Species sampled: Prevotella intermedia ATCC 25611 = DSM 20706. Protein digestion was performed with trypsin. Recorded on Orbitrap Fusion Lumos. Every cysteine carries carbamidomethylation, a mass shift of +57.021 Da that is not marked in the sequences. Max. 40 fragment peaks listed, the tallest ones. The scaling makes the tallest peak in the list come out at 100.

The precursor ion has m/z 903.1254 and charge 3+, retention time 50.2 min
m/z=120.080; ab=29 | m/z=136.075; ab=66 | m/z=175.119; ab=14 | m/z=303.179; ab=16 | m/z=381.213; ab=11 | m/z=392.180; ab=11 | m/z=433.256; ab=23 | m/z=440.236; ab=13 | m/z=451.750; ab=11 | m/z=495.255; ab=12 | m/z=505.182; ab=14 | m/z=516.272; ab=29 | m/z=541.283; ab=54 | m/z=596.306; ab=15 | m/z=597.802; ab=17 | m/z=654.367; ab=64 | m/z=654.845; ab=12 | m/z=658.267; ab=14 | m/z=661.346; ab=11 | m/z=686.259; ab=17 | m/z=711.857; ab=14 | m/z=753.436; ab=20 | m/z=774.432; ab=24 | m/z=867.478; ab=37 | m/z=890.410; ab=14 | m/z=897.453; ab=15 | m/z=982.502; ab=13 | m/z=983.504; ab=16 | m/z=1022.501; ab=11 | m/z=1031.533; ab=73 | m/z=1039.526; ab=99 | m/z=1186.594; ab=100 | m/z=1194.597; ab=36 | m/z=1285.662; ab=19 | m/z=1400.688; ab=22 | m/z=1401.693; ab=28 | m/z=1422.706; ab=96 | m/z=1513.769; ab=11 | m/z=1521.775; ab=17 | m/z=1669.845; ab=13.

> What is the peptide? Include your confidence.
YLRPMIQEYLDVFGDNVITHQR (0.99)

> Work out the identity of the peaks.
y10+ 1186.59, y9+ 1039.53, b11+ 1422.71, b8+ 1031.53, imm. Y 136.08, y5+ 654.37, y4+ 541.28, y7+ 867.48, b9+ 1194.60, imm. F 120.08, b8++ 516.27, y12+ iso1 1401.69, b6+ 774.43, b3+ 433.26, y12+ 1400.69, y6+ 753.44, y11+ 1285.66, b12+ 1521.78, b9++ 597.80, y2+ 303.18, parent-NH3+++ 897.45, y1+ 175.12, b11++ 711.86, y3+ 440.24, y8+ 982.50, b5+ 661.35, y13+ 1513.77, b7++ 451.75, y9-NH3+ 1022.50, internal YLD 392.18

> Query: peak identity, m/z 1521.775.
What appears at m/z 1521.775 is b12+, namely the first 12 residues (YLRPMIQEYLDV), charge 1+.

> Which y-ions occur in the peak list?
y1, y2, y3, y4, y5, y6, y7, y8, y9, y10, y11, y12 and y13.

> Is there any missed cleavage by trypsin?
Count: 0.

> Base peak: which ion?
Peak at m/z 1186.594, assigned y10+: the last 10 residues (FGDNVITHQR), charge 1+.